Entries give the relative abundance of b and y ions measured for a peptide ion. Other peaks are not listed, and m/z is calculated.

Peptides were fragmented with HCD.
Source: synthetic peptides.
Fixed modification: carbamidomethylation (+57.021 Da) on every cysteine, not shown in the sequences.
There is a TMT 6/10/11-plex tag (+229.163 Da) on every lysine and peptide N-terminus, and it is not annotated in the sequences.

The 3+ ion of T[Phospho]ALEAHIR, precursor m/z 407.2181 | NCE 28
(175.119, 25) (y1)
(213.135, 66) (y3²⁺)
(248.653, 78) (y4²⁺)
(288.203, 52) (y2)
(313.174, 16) (y5²⁺)
(369.716, 6) (y6²⁺)
(405.235, 4) (y7²⁺)
(411.184, 21) (b1)
(425.262, 78) (y3)
(466.726, 4) (b6²⁺)
(482.221, 54) (b2)
(496.299, 100) (y4)
(595.305, 59) (b3)
(625.342, 74) (y5)
(724.348, 29) (b4)
(795.385, 10) (b5)

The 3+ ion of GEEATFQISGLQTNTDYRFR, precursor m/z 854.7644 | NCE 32
(175.119, 12) (y1)
(287.192, 3) (b1)
(321.180, 100) (y4²⁺)
(322.187, 6) (y2)
(378.693, 3) (y5²⁺)
(416.234, 5) (b2)
(429.217, 2) (y6²⁺)
(486.238, 3) (y7²⁺)
(536.762, 3) (y8²⁺)
(545.277, 5) (b3)
(600.791, 3) (y9²⁺)
(616.314, 11) (b4)
(641.352, 10) (y4)
(685.844, 4) (y11²⁺)
(717.362, 21) (b5)
(729.360, 4) (y12²⁺)
(785.902, 2) (y13²⁺)
(849.932, 2) (y14²⁺)
(864.430, 15) (b6)
(923.466, 3) (y15²⁺)
(971.469, 2) (y7)
(973.990, 2) (y16²⁺)
(992.489, 21) (b7)
(1009.508, 5) (y17²⁺)
(1072.517, 2) (y8)
(1074.029, 5) (y18²⁺)
(1105.573, 6) (b8)
(1121.053, 4) (b18²⁺)
(1192.605, 3) (b9)
(1194.587, 5) (b19²⁺)
(1249.626, 3) (b10)
(1362.710, 2) (b11)

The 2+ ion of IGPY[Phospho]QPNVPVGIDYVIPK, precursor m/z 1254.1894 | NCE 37
(343.254, 14) (b1)
(376.276, 10) (y1)
(400.276, 12) (b2)
(473.328, 100) (y2)
(586.413, 12) (y3)
(685.481, 2) (y4)
(740.358, 4) (b4)
(848.544, 6) (y5)
(868.417, 19) (b5)
(963.571, 3) (y6)
(1079.512, 10) (b7)
(1133.677, 2) (y8)
(1178.581, 22) (b8)
(1329.798, 6) (y10)
(1374.702, 2) (b10)
(1639.962, 1) (y13)
(1659.834, 2) (b13)

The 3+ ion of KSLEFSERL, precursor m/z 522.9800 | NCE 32
(132.102, 12) (y1)
(288.203, 41) (y2)
(294.218, 31) (b1²⁺)
(337.734, 29) (b2²⁺)
(394.276, 28) (b3²⁺)
(417.246, 3) (y3)
(458.797, 100) (b4²⁺)
(504.278, 10) (y4)
(532.331, 52) (b5²⁺)
(575.847, 52) (b6²⁺)
(587.428, 2) (b1)
(640.369, 70) (b7²⁺)
(651.346, 23) (y5)
(780.389, 13) (y6)
(893.473, 5) (y7)
(980.505, 12) (y8)

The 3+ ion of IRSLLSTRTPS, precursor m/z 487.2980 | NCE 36
(106.050, 2) (y1)
(203.103, 100) (y2)
(250.181, 43) (b2²⁺)
(281.153, 1) (y5²⁺)
(293.697, 25) (b3²⁺)
(304.150, 13) (y3)
(324.669, 2) (y6²⁺)
(343.254, 19) (b1)
(350.239, 13) (b4²⁺)
(406.781, 10) (b5²⁺)
(450.297, 20) (b6²⁺)
(460.251, 6) (y4)
(500.821, 16) (b7²⁺)
(559.320, 4) (y10²⁺)
(561.299, 24) (y5)
(578.872, 6) (b8²⁺)
(586.387, 2) (b3)
(648.331, 88) (y6)
(761.415, 29) (y7)
(874.499, 9) (y8)
(961.531, 9) (y9)

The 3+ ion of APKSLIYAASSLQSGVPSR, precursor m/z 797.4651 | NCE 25
(175.119, 7) (y1)
(301.207, 19) (b1)
(359.204, 82) (y3)
(478.321, 34) (b5²⁺)
(515.294, 12) (y5)
(534.863, 51) (b6²⁺)
(602.326, 18) (y6)
(616.394, 41) (b7²⁺)
(651.913, 44) (b8²⁺)
(687.431, 61) (b9²⁺)
(730.384, 27) (y7)
(730.948, 26) (b10²⁺)
(774.464, 27) (b11²⁺)
(831.006, 16) (b12²⁺)
(843.468, 18) (y8)
(895.035, 25) (b13²⁺)
(930.500, 21) (y9)
(938.551, 19) (b14²⁺)
(967.062, 16) (b15²⁺)
(1016.596, 100) (b16²⁺)
(1045.594, 28) (y18²⁺)
(1088.569, 27) (y11)
(1159.607, 22) (y12)
(1322.670, 27) (y13)
(1435.754, 9) (y14)

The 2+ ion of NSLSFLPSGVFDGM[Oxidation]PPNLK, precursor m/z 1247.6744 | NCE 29
(344.213, 6) (b1)
(376.276, 19) (y1)
(431.245, 6) (b2)
(489.360, 6) (y2)
(544.329, 15) (b3)
(603.403, 2) (y3)
(631.361, 17) (b4)
(700.456, 7) (y4)
(778.430, 40) (b5)
(797.508, 81) (y5)
(802.421, 3) (y13²⁺)
(858.963, 1) (y14²⁺)
(891.514, 100) (b6)
(944.544, 2) (y6)
(988.567, 2) (b7)
(1001.565, 33) (y7)
(1075.599, 6) (b8)
(1116.592, 4) (y8)
(1132.620, 3) (b9)
(1231.688, 11) (b10)
(1263.661, 8) (y9)
(1362.729, 1) (y10)
(1378.757, 5) (b11)
(1419.750, 4) (y11)
(1493.784, 32) (b12)
(1506.782, 2) (y12)
(1550.805, 4) (b13)
(1603.835, 38) (y13)
(1697.841, 13) (b14)
(1716.919, 5) (y14)
(1863.988, 3) (y15)
(1951.020, 2) (y16)

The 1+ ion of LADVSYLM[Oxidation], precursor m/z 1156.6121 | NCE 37
(166.053, 2) (y1)
(279.137, 2) (y2)
(343.254, 18) (b1)
(414.291, 13) (b2)
(529.318, 100) (b3)
(628.387, 25) (b4)
(715.419, 36) (b5)
(878.482, 14) (b6)
(991.566, 5) (b7)

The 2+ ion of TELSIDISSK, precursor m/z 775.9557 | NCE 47
(331.218, 54) (b1)
(376.276, 26) (y1)
(460.260, 100) (b2)
(463.308, 20) (y2)
(550.340, 22) (y3)
(573.345, 33) (b3)
(660.377, 31) (b4)
(663.424, 16) (y4)
(773.461, 4) (b5)
(778.451, 6) (y5)
(888.488, 29) (b6)
(891.535, 1) (y6)
(978.567, 1) (y7)
(1001.572, 1) (b7)

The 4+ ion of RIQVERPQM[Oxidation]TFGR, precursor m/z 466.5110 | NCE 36
(175.119, 39) (y1)
(190.108, 3) (y3²⁺)
(193.639, 13) (b1²⁺)
(232.140, 24) (y2)
(240.632, 2) (y4²⁺)
(250.181, 3) (b2²⁺)
(314.211, 7) (b3²⁺)
(337.880, 14) (b6³⁺)
(363.745, 9) (b4²⁺)
(370.231, 6) (b7³⁺)
(379.209, 100) (y3)
(386.271, 4) (b1)
(412.917, 6) (b8³⁺)
(426.705, 2) (y7²⁺)
(428.266, 28) (b5²⁺)
(461.929, 2) (b9³⁺)
(480.257, 53) (y4)
(495.612, 4) (b10³⁺)
(499.355, 15) (b2)
(506.317, 5) (b6²⁺)
(544.634, 3) (b11³⁺)
(554.843, 41) (b7²⁺)
(563.642, 5) (b12³⁺)
(618.811, 6) (y10²⁺)
(627.292, 3) (y5)
(742.914, 2) (b10²⁺)
(855.525, 5) (b5)

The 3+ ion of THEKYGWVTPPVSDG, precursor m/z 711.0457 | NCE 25
(191.066, 4) (y2)
(278.098, 7) (y3)
(571.272, 39) (y6)
(672.320, 4) (y7)
(680.874, 11) (b7²⁺)
(730.409, 25) (b8²⁺)
(780.932, 100) (b9²⁺)
(927.519, 29) (b12²⁺)
(971.035, 4) (b13²⁺)

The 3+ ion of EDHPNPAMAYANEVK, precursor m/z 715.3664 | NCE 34
(306.153, 5) (b3²⁺)
(354.679, 2) (b4²⁺)
(359.213, 3) (b1)
(376.276, 35) (y1)
(411.701, 100) (b5²⁺)
(460.227, 37) (b6²⁺)
(474.240, 27) (b2)
(475.344, 26) (y2)
(495.746, 73) (b7²⁺)
(561.266, 29) (b8²⁺)
(596.785, 30) (b9²⁺)
(604.387, 11) (y3)
(611.299, 44) (b3)
(661.852, 1) (y10²⁺)
(678.316, 3) (b10²⁺)
(708.351, 1) (b4)
(713.835, 2) (b11²⁺)
(718.430, 21) (y4)
(789.467, 20) (y5)
(822.394, 14) (b5)
(835.378, 1) (b13²⁺)
(952.530, 11) (y6)
(990.484, 1) (b7)
(1023.567, 8) (y7)
(1121.525, 1) (b8)
(1154.608, 5) (y8)
(1322.698, 2) (y10)

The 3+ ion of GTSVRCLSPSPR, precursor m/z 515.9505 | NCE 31
(175.119, 38) (y1)
(228.632, 7) (y4²⁺)
(272.148, 2) (y5²⁺)
(272.172, 8) (y2)
(287.192, 3) (b1)
(359.204, 4) (y3)
(365.724, 34) (b5²⁺)
(388.239, 3) (b2)
(408.705, 2) (y7²⁺)
(445.739, 11) (b6²⁺)
(456.257, 39) (y4)
(475.271, 19) (b3)
(486.756, 2) (y8²⁺)
(502.281, 21) (b7²⁺)
(536.290, 4) (y9²⁺)
(543.289, 38) (y5)
(545.797, 32) (b8²⁺)
(574.340, 14) (b4)
(579.806, 4) (y10²⁺)
(594.324, 6) (b9²⁺)
(630.330, 5) (y11²⁺)
(637.840, 100) (b10²⁺)
(656.373, 20) (y6)
(686.366, 17) (b11²⁺)
(816.403, 28) (y7)
(1090.588, 2) (b8)